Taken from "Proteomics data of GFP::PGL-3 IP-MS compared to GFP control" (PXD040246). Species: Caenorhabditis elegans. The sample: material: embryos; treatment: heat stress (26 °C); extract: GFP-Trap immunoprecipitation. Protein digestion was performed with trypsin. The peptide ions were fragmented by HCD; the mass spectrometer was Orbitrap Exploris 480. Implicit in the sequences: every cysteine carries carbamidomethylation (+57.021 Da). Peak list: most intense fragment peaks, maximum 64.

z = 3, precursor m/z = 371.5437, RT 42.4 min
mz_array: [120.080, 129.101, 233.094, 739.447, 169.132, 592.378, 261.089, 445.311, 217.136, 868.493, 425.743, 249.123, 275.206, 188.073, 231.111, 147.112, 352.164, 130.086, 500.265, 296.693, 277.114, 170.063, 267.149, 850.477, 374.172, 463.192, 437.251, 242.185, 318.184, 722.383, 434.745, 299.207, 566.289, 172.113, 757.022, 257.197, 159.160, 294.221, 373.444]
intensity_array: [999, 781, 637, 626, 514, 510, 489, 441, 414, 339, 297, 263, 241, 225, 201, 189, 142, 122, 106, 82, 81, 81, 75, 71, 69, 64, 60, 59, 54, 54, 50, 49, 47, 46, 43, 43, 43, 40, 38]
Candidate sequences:
- IMEFFGLKK	very high
Modifications: none | Chemical formula: C54H85N11O12S | Calculated monoisotopic mass: 1111.6100 Da | Error: -0.6 ppm | Explained intensity: 82% | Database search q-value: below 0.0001 | Species: Caenorhabditis elegans | Measured neutral mass: 1111.609 Da | Residues whose order the peaks leave open: G6-L7
Ions assigned:
y1: 147.112
y2: 275.206
y4: 445.311
y5: 592.378
y5^2: 296.693
y6: 739.447
y7: 868.493
y7^2: 434.745
y8^2: 500.265
b3: 374.172
y1-H2O: 129.101
y1-NH3: 130.086
y2-H2O: 257.197
y7-H2O: 850.477
y7-H2O^2: 425.743
a2: 217.136
internal-ME-CO: 233.094
internal-LK: 242.185
internal-EF-CO: 249.123
internal-ME: 261.089
internal-EF: 277.114
internal-GLK: 299.207
internal-FFG: 352.164
immonium F: 120.080